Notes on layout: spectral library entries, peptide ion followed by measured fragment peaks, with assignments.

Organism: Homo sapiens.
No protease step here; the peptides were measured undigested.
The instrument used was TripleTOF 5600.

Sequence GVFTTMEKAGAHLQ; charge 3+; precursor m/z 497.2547
BEGIN PEAKS
  120.08   28 imm(F)
  129.10   23
  129.10   54 a2
  129.11   19
  157.10   17 b2
  205.10   12
  219.14   11
  221.13   15
  231.13   9
  231.14   9
  239.16   16
  260.16   8 y2
  266.12   8
  328.21   8
  397.22   9 y3
  418.26   9
  445.23   12 y12^3
  450.24   9
  525.27   9
  525.28   14 y5
  543.28   10 y10^2
  596.31   11 y6
  663.33   13 b13-18^2
  667.33   100 y12^2
  667.34   60
  853.44   8 y8
  853.51   10
  889.44   15
  978.51   8
  984.52   8
  984.53   8
  992.54   16
  992.56   17
  992.58   16
  1065.53   9
  1074.47   16
  1074.53   11
  1085.53   8
  1085.55   8 y10
  1119.62   8
  1141.69   10
  1159.58   10
  1168.58   10 y11-18
  1186.55   14
  1186.57   14
  1186.59   32 y11
  1186.61   17
  1186.63   8
  1191.64   17
  1255.73   11
  1297.62   11
  1305.77   9
  1315.59   9
  1315.63   11 y12-18
  1333.62   41
  1333.70   38
  1357.73   11
  1373.80   11
  1373.91   13
  1488.78   11
  1488.85   18
  1489.05   15
  1627.81   17
  3451.46   8
END PEAKS
How sure: 99%